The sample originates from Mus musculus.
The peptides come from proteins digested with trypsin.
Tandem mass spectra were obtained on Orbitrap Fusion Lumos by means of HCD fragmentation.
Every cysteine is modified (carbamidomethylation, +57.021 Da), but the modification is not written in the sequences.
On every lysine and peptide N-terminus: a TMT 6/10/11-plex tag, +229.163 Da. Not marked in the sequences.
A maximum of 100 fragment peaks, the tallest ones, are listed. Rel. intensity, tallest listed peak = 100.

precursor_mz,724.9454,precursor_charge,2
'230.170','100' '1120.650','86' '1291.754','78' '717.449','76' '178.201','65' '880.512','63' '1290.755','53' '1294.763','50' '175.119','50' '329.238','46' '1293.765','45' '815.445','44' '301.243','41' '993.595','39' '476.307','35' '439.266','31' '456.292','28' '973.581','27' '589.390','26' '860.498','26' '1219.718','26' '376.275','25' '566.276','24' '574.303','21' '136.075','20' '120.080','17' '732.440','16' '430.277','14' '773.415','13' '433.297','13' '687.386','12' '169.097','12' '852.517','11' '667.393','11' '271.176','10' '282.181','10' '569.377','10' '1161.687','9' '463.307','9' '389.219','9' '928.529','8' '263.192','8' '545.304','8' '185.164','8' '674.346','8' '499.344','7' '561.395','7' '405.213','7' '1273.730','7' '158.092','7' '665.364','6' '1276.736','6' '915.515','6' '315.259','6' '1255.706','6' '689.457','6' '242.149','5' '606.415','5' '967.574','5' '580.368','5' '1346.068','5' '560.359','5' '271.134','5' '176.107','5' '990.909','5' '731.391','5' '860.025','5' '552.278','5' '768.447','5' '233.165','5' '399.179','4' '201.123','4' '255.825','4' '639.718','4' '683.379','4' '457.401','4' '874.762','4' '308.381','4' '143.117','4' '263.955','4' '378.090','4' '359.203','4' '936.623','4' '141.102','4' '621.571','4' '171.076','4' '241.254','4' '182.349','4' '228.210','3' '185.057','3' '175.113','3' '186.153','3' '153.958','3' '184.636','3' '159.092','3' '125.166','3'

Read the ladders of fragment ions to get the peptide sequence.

The neutral mass of the precursor (m/z 724.9454, 2+) is 1447.876 Da.

Take water plus a proton (19.018) as the start and read the y series from the C-terminus:
y1 175.119: +156.101 = R
y ion 456.292: +281.173 = a gap, left open
y ion 569.377: +113.085 = L/I
y ion 732.440: +163.063 = Y
y ion 860.498: +128.058 = Q
y ion 973.581: +113.083 = L/I
y ion 1120.650: +147.069 = F
From the last y ion to the whole peptide (MH+): 328.23 = V with the terminal +229.16

From a start of one proton (1.007), the b ions read from the N-terminal end:
b1 329.238: +328.231 = V with the terminal +229.16
b2 476.307: +147.069 = F
b3 589.390: +113.083 = L/I
b4 717.449: +128.059 = Q
b5 880.512: +163.063 = Y
b6 993.595: +113.083 = L/I
b8 1161.687: +168.092 = a gap consistent with A + P
What is left from the last b ion to MH+ less water: 269.19 = a gap consistent with L/I + R

Joining the ladders at b 1161.687 and y 175.119: 113.08 = L/I

Reading, N- to C-terminus: VFLQYL{168.092}LR (unresolved stretches are given as masses). L = Leu or Ile.

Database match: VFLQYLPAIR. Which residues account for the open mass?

168.092: PA, 168.090 by calculation
Whole peptide: calculated 1447.875 Da, measured 1447.876.

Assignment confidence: confident, 99%
Peak annotations:
* 175.119 = y1
* 456.292 = y4
* 569.377 = y5
* 732.440 = y6
* 860.498 = y7
* 973.581 = y8
* 1120.650 = y9
* 329.238 = b1
* 476.307 = b2
* 589.390 = b3
* 717.449 = b4
* 880.512 = b5
* 993.595 = b6
* 1161.687 = b8
* 158.092 = y1-NH3
* 271.176 = y2-NH3
* 439.266 = y4-NH3
* 301.243 = a1
* 561.395 = a3
* 689.457 = a4
* 852.517 = a5
* 141.102 = int PA-CO
* 169.097 = int PA
* 242.149 = int LQ
* 282.181 = int LPA
* 389.219 = int FLQ
* 405.213 = int LQY
* 552.278 = int FLQY
* 120.080 = imm. F
* 136.075 = imm. Y
* 230.170 = whole tag